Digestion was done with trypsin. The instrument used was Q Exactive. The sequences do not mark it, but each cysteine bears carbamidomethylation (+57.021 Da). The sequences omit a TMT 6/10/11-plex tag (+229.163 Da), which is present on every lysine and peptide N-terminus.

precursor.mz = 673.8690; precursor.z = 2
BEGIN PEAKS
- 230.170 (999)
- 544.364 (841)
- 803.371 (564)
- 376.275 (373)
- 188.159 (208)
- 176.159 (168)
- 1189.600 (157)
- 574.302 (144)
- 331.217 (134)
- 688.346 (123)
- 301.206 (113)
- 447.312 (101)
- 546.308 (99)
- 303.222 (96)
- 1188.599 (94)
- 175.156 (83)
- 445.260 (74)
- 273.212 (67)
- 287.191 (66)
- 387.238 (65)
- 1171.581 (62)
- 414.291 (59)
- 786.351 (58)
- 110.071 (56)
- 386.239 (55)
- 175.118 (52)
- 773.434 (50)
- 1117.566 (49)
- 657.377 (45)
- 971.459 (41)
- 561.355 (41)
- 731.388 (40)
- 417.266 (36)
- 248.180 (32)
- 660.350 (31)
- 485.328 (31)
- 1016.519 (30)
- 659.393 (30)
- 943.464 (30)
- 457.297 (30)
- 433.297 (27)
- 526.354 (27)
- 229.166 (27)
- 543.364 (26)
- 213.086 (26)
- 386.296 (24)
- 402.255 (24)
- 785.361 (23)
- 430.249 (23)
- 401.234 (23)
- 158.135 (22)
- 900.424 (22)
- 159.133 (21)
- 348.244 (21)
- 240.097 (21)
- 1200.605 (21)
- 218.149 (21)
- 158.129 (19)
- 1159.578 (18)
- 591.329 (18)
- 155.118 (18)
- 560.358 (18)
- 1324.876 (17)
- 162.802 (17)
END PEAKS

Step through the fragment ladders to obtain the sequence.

In neutral form, the 2+ precursor at m/z 673.8690 has a mass of 1345.723 Da.

y series read C-terminus first; origin at water plus a proton (19.018):
y1 376.275: +357.257 = K(+229.16)
y2 447.312: +71.037 = A
y3 544.364: +97.052 = P
y4 659.393: +115.029 = D
y5 773.434: +114.041 = N
y7 1016.519: +243.085 = perhaps D + Q, or E + N, or G + W (order unknown)
Remaining mass between the last y ion and MH+: 330.21 = T with the terminal +229.16

The b ladder begins at 1.007 (a proton) and is read from the N-terminus:
b1 331.217: +330.210 = T with the terminal +229.16
b2 445.260: +114.043 = N
b3 574.302: +129.042 = E
b4 688.346: +114.044 = N
b5 803.371: +115.025 = D
b6 900.424: +97.053 = P
b7 971.459: +71.035 = A
Last b ion to MH+ minus water: 357.26 = K(+229.16)

Calculated mass 1345.724 Da; matched peptide TNENDPAK.

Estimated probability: 99%
Peak assignments:
ion	m/z
intact tag	230.170
y3	544.364
b5	803.371
y1	376.275
b3	574.302
b1	331.217
b4	688.346
y2	447.312
a3	546.308
a1	303.222
b2	445.260
b5-17	786.351
y5	773.434
b7	971.459
a2	417.266
a4	660.350
y7	1016.519
y4	659.393
a7	943.464
y3-18	526.354
int(DP)	213.086
b5-18	785.361
b6	900.424